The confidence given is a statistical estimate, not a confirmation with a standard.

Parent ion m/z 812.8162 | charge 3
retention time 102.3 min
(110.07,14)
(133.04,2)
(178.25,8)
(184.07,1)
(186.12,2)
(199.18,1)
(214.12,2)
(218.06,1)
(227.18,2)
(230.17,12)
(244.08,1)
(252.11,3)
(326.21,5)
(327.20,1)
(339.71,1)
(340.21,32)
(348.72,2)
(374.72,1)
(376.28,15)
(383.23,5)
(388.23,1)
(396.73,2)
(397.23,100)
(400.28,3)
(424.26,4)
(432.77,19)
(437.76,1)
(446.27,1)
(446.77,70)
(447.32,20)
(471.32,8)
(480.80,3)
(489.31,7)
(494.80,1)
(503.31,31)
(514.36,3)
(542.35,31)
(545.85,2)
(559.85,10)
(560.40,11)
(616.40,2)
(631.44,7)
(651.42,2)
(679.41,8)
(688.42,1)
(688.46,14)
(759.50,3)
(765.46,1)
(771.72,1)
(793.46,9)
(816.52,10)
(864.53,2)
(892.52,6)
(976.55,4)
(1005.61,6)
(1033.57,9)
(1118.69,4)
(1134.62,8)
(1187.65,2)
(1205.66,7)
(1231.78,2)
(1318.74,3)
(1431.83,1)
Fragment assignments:
m/z 376.28: y(1)
m/z 447.32: y(2)
m/z 560.40: y(3)
m/z 631.44: y(4)
m/z 688.46: y(5)
m/z 759.50: y(6)
m/z 816.52: y(7)
m/z 976.55: y(8)
m/z 1033.57: y(9)
m/z 1134.62: y(10)
m/z 1205.66: y(11)
m/z 1318.74: y(12)
m/z 1431.83: y(13)
m/z 400.28: b(2)
m/z 471.32: b(3)
m/z 542.35: b(4)
m/z 679.41: b(5)
m/z 340.21: b(5)++
m/z 793.46: b(6)
m/z 397.23: b(6)++
m/z 892.52: b(7)
m/z 446.77: b(7)++
m/z 1005.61: b(8)
m/z 503.31: b(8)++
m/z 1118.69: b(9)
m/z 559.85: b(9)++
m/z 1231.78: b(10)
m/z 616.40: b(10)++
m/z 1187.65: y(11)-H2O
m/z 388.23: b(6)-H2O++
m/z 437.76: b(7)-H2O++
m/z 494.80: b(8)-NH3++
m/z 514.36: a(4)
m/z 651.42: a(5)
m/z 765.46: a(6)
m/z 864.53: a(7)
m/z 186.12: internal NV-CO
m/z 199.18: internal LL-CO
m/z 214.12: internal NV
m/z 218.06: internal GC(cam)
m/z 227.18: internal LL
m/z 252.11: internal HN
m/z 327.20: internal NVL
m/z 110.07: imm. H
m/z 133.04: imm. C(cam)
m/z 230.17: whole tag
Candidate: (tmt)-GLAAHNVLLLATGC(cam)GAGALAK(tmt) 99%
Theoretical neutral mass: 2435.4088 Da; Error: +7.4 ppm; Backbone bonds with an ion: 19 of 20; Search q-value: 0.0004; Species: Desulfitobacterium hafniense; Stretches of unproven order: G1-L2

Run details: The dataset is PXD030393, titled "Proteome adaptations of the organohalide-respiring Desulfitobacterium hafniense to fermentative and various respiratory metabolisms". Organism(s): Desulfitobacterium hafniense DCB-2. The sample: strain: DCB-2; material: cells; extract: OFF-Gel peptide fraction; fraction: 12. The digest was prepared with trypsin. MS2 spectra: HCD, acquired on Orbitrap Fusion Lumos.